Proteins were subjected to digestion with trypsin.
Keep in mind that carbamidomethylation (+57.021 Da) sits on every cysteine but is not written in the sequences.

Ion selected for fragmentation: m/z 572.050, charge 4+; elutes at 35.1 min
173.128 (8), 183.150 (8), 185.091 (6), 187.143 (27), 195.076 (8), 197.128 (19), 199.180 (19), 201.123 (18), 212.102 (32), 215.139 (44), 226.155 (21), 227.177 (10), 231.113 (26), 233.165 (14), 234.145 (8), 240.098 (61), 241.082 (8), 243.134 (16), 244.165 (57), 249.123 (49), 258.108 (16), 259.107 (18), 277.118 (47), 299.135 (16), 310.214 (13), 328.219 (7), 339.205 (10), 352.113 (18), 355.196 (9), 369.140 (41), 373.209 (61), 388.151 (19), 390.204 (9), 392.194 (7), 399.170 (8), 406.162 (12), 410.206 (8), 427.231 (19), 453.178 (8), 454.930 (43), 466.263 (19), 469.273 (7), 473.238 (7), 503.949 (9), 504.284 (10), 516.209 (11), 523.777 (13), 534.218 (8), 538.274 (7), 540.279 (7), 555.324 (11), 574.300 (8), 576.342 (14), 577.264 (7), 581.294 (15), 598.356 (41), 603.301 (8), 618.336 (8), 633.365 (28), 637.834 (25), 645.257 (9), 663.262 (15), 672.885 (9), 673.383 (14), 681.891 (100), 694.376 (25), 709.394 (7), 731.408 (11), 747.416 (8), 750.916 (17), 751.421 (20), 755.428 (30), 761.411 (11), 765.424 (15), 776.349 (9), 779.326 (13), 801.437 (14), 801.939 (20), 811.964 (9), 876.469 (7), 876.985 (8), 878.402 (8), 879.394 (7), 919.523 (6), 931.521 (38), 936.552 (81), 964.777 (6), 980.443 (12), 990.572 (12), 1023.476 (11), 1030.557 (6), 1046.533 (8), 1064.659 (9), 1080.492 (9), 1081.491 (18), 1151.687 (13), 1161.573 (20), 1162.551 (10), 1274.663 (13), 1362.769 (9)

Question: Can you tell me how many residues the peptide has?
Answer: The peptide has 19 residues.

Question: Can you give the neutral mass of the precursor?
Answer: 2284.171 Da, from (m/z − 1.00728) × 4.

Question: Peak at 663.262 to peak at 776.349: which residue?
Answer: Delta = 113.087; match: leucine or isoleucine (L/I) (residue mass 113.084).

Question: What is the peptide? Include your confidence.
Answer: EQEFEIFPNSKPLQPKPEK
Conf.: strong

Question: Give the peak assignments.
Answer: 373.209 is y3 | 598.356 is y5 | 936.552 is y8 | 1064.659 is y9 | 1151.687 is y10 | 576.342 is y10++ | 633.365 is y11++ | 1362.769 is y12 | 681.891 is y12++ | 454.930 is y12+++ | 755.428 is y13++ | 503.949 is y13+++ | 811.964 is y14++ | 258.108 is b2 | 534.218 is b4 | 663.262 is b5 | 776.349 is b6 | 355.196 is y3-H2O | 709.394 is y6-NH3 | 919.523 is y8-NH3 | 672.885 is y12-H2O++ | 673.383 is y12-NH3++ | 240.098 is b2-H2O | 241.082 is b2-NH3 | 369.140 is b3-H2O | 516.209 is b4-H2O | 645.257 is b5-H2O | 299.135 is int PNS | 339.205 is int PLQ | 388.151 is int EFE-H2O | 390.204 is int FEI | 406.162 is int EFE | 427.231 is int PNSK | 504.284 is y13+++ isotope

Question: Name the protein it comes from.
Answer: Nucleolar protein 9 (NOP9, P47077), residues 627 to 645.

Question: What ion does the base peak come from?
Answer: The identity of the m/z 681.891 peak is y12++: the last 12 residues (PNSKPLQPKPEK), charge 2+.